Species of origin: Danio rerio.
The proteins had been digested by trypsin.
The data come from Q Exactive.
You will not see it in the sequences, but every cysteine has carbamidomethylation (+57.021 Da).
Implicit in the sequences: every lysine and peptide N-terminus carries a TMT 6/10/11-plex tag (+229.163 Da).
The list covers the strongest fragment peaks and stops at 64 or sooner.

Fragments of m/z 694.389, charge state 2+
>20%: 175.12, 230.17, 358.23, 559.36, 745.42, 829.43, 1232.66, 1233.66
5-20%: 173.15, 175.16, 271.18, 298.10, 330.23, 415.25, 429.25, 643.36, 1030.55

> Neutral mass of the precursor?
Subtract 1.00728 from the m/z and multiply the result by 2: 1386.763 Da.

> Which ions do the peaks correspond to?
- y1 +R, 175.12
- y5, 559.36
- y7 +AD, 745.42
- y10 +GVE, 1030.55
- b1 +Q, 358.23
- b2 +G, 415.25
- b4 +VE, 643.36
- b6 +AD, 829.43
- y2-NH3, 271.18
- y4-NH3, 429.25
- a1, 330.23
- tag ion, 230.17

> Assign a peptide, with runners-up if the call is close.
QGVEADITGLR
Reliability: 0.99

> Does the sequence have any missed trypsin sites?
No.